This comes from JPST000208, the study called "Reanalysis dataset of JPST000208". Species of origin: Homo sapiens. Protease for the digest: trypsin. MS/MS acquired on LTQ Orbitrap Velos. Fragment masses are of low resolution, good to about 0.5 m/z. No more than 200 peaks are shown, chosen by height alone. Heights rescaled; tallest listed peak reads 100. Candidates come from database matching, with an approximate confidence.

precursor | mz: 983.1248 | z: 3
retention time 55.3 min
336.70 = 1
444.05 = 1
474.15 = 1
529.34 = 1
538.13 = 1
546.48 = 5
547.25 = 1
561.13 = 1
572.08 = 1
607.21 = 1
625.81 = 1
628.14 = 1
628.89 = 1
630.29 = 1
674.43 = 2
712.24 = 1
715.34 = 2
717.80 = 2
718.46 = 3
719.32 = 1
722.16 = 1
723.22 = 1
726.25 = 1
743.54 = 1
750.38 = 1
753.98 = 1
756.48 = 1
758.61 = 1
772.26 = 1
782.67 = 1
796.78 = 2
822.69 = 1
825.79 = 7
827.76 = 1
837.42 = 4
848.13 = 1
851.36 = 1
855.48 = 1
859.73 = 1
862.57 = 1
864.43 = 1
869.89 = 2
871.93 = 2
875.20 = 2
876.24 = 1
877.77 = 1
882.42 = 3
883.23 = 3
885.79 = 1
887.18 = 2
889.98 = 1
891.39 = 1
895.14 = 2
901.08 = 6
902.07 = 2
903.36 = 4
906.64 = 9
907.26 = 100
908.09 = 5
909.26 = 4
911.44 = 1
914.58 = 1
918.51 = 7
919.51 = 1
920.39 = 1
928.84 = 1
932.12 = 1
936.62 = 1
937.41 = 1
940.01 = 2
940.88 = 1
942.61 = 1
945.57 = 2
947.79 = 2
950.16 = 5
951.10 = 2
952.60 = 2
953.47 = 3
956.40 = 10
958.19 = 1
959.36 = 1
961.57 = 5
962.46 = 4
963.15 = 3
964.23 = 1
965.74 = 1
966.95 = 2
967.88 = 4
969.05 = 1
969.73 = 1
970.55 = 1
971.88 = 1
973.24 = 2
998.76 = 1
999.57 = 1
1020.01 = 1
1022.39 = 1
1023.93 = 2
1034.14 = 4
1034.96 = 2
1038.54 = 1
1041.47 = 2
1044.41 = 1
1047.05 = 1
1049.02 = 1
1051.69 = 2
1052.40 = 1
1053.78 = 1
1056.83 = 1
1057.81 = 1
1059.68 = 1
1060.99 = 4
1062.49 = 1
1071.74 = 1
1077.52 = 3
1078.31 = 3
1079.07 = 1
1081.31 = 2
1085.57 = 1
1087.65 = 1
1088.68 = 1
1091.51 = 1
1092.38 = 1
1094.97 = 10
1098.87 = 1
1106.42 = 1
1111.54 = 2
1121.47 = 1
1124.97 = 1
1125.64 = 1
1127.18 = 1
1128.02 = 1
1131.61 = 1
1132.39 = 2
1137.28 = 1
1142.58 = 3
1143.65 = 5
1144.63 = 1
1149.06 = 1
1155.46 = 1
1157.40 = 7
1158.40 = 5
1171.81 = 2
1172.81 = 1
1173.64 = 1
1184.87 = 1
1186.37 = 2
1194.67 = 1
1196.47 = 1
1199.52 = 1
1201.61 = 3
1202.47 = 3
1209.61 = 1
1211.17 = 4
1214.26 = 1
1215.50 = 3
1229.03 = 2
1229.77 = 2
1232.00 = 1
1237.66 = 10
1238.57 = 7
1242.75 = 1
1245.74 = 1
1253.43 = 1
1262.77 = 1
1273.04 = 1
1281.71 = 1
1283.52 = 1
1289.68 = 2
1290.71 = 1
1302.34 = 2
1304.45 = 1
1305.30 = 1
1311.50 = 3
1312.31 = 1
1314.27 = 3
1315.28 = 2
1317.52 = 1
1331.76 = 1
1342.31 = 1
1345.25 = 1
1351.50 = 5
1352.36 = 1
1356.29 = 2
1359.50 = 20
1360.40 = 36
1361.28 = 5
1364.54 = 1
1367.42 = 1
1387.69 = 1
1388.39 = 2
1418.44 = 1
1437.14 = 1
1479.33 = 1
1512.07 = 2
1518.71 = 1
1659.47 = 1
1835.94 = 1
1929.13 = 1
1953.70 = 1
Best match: TKPFC[+57.0215]C[+57.0215]SAC[+57.0215]PFSSKFFSAYKSHFR, very strong
Molecular formula: C134H191N35O35S3
Calculated mass: 2946.3404 Da
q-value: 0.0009
Protein match: Activity-dependent neuroprotector homeobox protein (ADNP, Q9H2P0)
Residues: 71-94
Taxon: Homo sapiens
Ion assignments:
837.42: y6
869.89: y14 2+
903.36: b15 2+
906.64: y22 3+
918.51: y15 2+
952.60: b8
967.88: b16-H2O 2+
1034.14: y17 2+
1077.52: y18 2+
1142.58: y9
1157.40: y19 2+
1201.61: b20 2+
1237.66: y20 2+
1289.68: y10
1290.71: y10 isotope
1359.50: y22 2+